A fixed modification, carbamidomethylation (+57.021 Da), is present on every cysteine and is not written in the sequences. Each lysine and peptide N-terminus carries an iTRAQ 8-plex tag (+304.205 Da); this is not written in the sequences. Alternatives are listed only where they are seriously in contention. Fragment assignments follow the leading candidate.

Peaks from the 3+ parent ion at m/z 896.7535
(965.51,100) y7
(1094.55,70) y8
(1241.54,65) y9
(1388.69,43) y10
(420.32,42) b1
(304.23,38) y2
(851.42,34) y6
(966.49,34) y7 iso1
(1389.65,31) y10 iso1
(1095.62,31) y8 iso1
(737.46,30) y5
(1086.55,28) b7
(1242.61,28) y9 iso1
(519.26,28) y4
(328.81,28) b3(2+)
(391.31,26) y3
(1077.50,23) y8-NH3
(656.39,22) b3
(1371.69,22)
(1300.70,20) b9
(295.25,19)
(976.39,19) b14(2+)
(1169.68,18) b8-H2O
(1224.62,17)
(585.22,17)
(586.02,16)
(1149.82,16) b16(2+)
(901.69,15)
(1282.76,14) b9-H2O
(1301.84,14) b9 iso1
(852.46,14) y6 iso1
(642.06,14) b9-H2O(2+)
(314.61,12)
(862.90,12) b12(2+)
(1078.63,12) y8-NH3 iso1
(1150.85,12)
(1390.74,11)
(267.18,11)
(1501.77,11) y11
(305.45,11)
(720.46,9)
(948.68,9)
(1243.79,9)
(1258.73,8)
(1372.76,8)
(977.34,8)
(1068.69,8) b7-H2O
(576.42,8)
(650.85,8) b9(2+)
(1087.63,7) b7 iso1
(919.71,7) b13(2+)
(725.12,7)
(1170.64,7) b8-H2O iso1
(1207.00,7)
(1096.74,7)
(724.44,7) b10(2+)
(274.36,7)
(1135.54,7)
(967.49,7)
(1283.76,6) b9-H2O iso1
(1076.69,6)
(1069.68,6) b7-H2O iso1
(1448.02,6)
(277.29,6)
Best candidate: DVHEDSVTIFFENNW(diox)QSER
Confidence in the match: 85%
Theoretical neutral mass: 2687.2406 Da
Precursor mass error: -0.7 ppm
Bond coverage: 13 of 18
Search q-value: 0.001
Protein: FMR1 autosomal homolog 2 (Fxr2, A0A8J8YNR6)
Neutral mass: 2687.239 Da
Order not shown by the fragments: V2-H3, E4-V7, E18-R19

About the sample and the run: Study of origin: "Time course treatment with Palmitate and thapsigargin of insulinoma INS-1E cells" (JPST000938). The origin of the sample is Rattus rattus. Experimental condition: material: INS-1E insulinoma cells; strain: INS-1E. Digestion: trypsin. Instrument: LTQ Orbitrap Velos; fragmentation: CID. Fragment tolerance: 0.5 m/z.